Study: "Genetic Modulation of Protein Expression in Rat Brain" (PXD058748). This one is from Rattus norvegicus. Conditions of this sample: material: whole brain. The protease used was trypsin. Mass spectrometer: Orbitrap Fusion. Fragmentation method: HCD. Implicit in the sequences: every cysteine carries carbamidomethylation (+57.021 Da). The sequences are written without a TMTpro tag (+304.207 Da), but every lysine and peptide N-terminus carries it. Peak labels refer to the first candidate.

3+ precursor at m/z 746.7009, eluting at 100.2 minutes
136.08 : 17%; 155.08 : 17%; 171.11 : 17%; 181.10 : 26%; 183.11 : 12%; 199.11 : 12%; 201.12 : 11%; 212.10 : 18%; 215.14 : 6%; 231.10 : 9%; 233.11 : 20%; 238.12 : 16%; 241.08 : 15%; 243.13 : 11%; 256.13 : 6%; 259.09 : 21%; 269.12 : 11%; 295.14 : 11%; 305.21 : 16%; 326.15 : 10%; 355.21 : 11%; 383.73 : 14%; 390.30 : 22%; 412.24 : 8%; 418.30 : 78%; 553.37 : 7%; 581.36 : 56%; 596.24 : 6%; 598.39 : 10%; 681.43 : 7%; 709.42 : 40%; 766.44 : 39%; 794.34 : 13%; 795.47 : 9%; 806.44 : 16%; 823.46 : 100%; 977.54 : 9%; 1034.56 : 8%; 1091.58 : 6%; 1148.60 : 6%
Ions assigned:
- y2 +VD, 233.11
- b1 +L, 418.30
- b2 +Y, 581.36
- b3 +Q, 709.42
- b4 +G, 766.44
- b5 +G, 823.46
- b7 +PG, 977.54
- b8 +G, 1034.56
- b9 +G, 1091.58
- b10 +G, 1148.60
- b5-NH3, 806.44
- a1, 390.30
- a2, 553.37
- a3, 681.43
- a5, 795.47
- internal GP, 155.08
- internal PT-CO, 171.11
- internal PT-H2O, 181.10
- internal PT, 199.11
- internal GGP, 212.10
- internal TI, 215.14
- internal EE-CO, 231.10
- internal GPT-H2O, 238.12
- internal EE-H2O, 241.08
- internal IE, 243.13
- internal GPT, 256.13
- internal EE, 259.09
- internal GGPG, 269.12
- internal PGGGG, 326.15
- Y immonium, 136.08
- tag ion, 305.21
Suggested sequence: LYQGGPGGGGSSGGPTIEEVD
Confidence: very high, 99%
Mods: only the fixed ones
Calculated monoisotopic mass: 2237.0773 Da
Precursor error: +1.6 ppm
Matched intensity: 87%
Backbone bonds with an ion: 10 of 20
Species: Rattus norvegicus
Observed mass: 2237.081 Da
Order not shown by the fragments: P6-G7, S11-E19, V20-D21